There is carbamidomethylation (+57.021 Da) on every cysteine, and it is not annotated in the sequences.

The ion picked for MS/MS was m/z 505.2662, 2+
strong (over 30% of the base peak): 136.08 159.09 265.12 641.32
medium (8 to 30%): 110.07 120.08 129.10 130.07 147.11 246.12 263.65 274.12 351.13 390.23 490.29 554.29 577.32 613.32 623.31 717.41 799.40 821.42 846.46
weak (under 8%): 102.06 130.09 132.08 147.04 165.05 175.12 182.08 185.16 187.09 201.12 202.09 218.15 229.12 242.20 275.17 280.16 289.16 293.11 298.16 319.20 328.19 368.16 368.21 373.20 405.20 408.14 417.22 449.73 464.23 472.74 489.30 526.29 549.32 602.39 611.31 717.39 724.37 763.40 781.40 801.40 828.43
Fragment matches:
imm E: 102.06
y_1-H2O: 129.10
y_1-NH3: 130.09
imm Y: 136.08
y_1: 147.11
y_2-NH3: 201.12
y_2: 218.15
a_2: 265.12
b_2: 293.11
y_3: 319.20
DLV internal: 328.19
y_4: 390.23
b_3: 408.14
y_5: 489.30
y_6: 602.39
y_7: 717.41
y_8: 846.46
Best match: YEDLVATAK (almost certain, 99%)
Calculated mass: 1008.5128 Da
Error: +5.0 ppm
Backbone bonds with an ion: 8 of 8
Source protein: Apolipoprotein Bb, tandem duplicate 1 isoform X1 (apobb.1, A0A8M2B7H0)
Residues: 1730-1738
Taxon: Danio rerio
Neutral mass: 1008.518 Da

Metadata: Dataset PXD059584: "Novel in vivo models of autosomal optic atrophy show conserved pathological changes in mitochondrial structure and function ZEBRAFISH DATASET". The material is from Danio rerio. Recorded for this sample: material: larval heads. Digestion was done with trypsin. Run on Q Exactive. Fragment m/z values are singly charged equivalents where a charge could be assigned, and as recorded otherwise.